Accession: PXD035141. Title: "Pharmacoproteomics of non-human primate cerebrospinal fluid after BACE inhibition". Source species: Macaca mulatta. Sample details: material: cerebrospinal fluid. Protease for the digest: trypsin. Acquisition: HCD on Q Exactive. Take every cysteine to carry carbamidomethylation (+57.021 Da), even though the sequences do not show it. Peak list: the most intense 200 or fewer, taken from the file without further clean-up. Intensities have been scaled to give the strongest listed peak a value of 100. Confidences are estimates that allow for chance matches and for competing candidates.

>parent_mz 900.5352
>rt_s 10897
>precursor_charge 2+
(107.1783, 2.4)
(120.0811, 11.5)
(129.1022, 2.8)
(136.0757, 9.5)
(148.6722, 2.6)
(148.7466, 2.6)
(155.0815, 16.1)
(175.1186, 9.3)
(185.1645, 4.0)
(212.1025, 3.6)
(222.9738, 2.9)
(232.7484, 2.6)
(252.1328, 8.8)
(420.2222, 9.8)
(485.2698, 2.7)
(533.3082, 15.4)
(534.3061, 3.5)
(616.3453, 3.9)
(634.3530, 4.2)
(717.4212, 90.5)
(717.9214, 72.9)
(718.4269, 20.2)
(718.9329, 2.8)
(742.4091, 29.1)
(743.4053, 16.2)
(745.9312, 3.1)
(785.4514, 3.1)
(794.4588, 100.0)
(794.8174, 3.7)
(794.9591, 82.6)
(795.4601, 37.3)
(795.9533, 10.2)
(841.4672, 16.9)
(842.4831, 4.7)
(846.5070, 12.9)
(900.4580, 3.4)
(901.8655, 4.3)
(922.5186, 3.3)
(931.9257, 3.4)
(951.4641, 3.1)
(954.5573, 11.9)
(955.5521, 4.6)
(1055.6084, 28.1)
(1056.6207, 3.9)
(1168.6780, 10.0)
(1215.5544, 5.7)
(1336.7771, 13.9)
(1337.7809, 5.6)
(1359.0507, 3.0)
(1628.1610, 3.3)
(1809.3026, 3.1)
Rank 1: VIPGPPALTLVPEELVR (secure)
PTMs: none; Formula: C84H142N20O23; Theoretical neutral mass: 1799.0557 Da; Cleavages seen: 8 of 16; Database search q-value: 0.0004; Stretches of unproven order: V1-I2, P6-L8, L10-V11, P12-V16
Fragment matches:
155.0815  internal PG
175.1186  y1
185.1645  a2
252.1328  internal PGP
420.2222  internal PGPPA
533.3082  internal PGPPAL
717.4212  y13 2+
717.9214  y13 2+ iso1
718.4269  y13 2+ iso2
718.9329  y13 2+ iso3
742.4091  y6
745.9312  y14 2+
785.4514  y15-H2O 2+
794.4588  y15 2+
794.9591  y15 2+ iso1
795.4601  y15 2+ iso2
842.4831  y16-NH3 2+
846.5070  b9
954.5573  y8
955.5521  y8 iso1
1055.6084  y9
1056.6207  y9 iso1
1336.7771  y12
1337.7809  y12 iso1